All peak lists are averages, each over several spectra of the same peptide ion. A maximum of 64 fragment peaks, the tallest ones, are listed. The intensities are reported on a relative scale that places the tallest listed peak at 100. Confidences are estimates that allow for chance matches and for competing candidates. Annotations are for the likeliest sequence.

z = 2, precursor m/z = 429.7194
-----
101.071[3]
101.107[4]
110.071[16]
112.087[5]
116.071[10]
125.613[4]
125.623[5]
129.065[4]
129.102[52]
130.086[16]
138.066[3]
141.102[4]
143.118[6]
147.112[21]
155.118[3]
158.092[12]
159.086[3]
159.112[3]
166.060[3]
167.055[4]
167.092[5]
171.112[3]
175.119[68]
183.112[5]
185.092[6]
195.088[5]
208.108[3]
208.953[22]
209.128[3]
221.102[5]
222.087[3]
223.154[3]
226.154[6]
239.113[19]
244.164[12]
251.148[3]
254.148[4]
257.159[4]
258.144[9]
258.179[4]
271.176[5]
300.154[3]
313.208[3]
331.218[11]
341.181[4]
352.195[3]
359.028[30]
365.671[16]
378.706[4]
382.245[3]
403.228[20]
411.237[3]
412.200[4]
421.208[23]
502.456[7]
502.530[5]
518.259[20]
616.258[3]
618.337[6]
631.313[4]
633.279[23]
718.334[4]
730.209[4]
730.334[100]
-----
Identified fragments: 175.12 is y1, 403.23 is y3, 518.26 is y4, 633.28 is y5, 730.33 is y6, 365.67 is y6^2, 226.15 is b2, 341.18 is b3, 158.09 is y1-NH3, 616.26 is y5-NH3, 209.13 is b2-NH3, 101.11 is a1, 421.21 is precursor-NH3^2, 112.09 is imm. R-NH3
Likeliest peptide: KPDDVER (high)
Mods: none
Monoisotopic mass: 857.4243 Da
Intensity explained: 45%
Bond coverage: 5 of 6
From protein: Uncharacterized oxidoreductase YbbO (ybbO, P0AFP4)
Residues: 48-54
Protein's organism: Escherichia coli

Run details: The sample under study is from Escherichia coli. Fragmentation: HCD.